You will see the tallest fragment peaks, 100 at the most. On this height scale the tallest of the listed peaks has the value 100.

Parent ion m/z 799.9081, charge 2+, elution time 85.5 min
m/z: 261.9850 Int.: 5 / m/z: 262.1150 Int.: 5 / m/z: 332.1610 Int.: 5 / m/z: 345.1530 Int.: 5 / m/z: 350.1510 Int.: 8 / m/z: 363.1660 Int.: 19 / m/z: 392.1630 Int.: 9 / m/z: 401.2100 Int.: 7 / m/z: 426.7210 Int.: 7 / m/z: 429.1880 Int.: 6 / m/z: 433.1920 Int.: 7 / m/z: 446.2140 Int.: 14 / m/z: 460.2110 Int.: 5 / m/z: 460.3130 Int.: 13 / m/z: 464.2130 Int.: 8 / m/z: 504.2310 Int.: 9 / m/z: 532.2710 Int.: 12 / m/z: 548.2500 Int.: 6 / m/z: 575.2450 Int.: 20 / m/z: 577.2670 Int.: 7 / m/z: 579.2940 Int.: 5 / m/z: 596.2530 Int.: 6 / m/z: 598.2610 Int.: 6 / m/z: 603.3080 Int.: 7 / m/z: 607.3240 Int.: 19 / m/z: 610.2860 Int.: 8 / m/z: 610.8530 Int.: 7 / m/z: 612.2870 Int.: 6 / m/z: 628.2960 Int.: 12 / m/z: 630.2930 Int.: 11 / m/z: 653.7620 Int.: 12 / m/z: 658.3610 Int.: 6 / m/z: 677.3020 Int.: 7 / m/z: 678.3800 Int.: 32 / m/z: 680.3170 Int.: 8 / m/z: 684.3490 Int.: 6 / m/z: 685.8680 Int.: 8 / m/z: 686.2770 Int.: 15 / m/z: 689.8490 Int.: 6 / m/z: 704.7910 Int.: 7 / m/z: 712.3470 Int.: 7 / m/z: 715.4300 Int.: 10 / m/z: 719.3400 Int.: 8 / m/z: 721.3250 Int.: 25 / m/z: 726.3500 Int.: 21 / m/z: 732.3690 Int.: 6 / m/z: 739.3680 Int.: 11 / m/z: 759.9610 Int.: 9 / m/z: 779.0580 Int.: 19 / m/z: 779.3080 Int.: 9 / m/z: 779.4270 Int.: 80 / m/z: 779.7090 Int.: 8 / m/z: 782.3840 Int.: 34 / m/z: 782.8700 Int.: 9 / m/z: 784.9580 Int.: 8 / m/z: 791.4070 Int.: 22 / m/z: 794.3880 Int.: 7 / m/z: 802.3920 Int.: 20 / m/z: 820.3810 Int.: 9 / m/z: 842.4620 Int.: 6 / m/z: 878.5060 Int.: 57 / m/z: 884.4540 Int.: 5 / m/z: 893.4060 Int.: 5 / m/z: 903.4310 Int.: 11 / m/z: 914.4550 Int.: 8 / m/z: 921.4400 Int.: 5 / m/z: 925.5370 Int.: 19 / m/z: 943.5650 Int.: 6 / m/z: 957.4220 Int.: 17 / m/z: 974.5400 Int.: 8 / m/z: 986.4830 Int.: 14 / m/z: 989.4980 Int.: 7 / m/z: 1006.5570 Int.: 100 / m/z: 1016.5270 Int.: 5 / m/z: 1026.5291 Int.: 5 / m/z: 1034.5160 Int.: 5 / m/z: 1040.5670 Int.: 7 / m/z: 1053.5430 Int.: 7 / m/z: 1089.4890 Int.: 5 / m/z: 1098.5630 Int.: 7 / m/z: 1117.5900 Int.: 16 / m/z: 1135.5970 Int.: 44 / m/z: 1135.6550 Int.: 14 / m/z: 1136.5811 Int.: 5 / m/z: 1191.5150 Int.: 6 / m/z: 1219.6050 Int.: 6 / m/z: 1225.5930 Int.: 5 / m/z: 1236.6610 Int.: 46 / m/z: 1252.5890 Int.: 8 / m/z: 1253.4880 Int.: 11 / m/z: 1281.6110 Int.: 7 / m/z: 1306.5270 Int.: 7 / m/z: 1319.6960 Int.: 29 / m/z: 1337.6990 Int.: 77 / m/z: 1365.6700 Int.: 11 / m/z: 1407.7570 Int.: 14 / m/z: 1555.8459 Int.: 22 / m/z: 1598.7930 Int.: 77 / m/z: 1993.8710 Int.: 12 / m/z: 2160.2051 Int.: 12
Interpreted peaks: 262.1150 b2, 332.1610 internal-AM(ox)L, 345.1530 b3-H2O, 363.1660 b3, 460.3130 y4, 464.2130 b4, 575.2450 b5-H2O, 678.3800 y6, 715.4300 y7-CH4SO, 721.3250 b6, 779.4270 y7, 791.4070 precursor-NH3++, 820.3810 b7, 878.5060 y8, 903.4310 b8-H2O, 921.4400 b8, 1006.5570 y9, 1117.5900 y10-H2O, 1135.5970 y10, 1219.6050 y11-NH3, 1236.6610 y11, 1252.5890 b11, 1319.6960 y12-H2O, 1337.6990 y12, 1365.6700 b12
Leading candidate: NFTTEQVTAM(ox)LLSK
How sure: 99%
PTMs: oxidation on M10
Formula: C69H115N17O24S
Monoisotopic mass: 1597.8022 Da
Precursor mass error: -0.3 ppm
Matched intensity: 46%
Taxon: Homo sapiens
Order taken from the database: N1-F2, A9-M10, S13-K14

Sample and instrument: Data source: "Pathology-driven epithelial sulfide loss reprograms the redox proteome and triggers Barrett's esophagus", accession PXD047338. In terms of species, the sample is from Homo sapiens. Sample details: material: esophageal biopsy. Protease: trypsin. The data come from timsTOF Pro 2.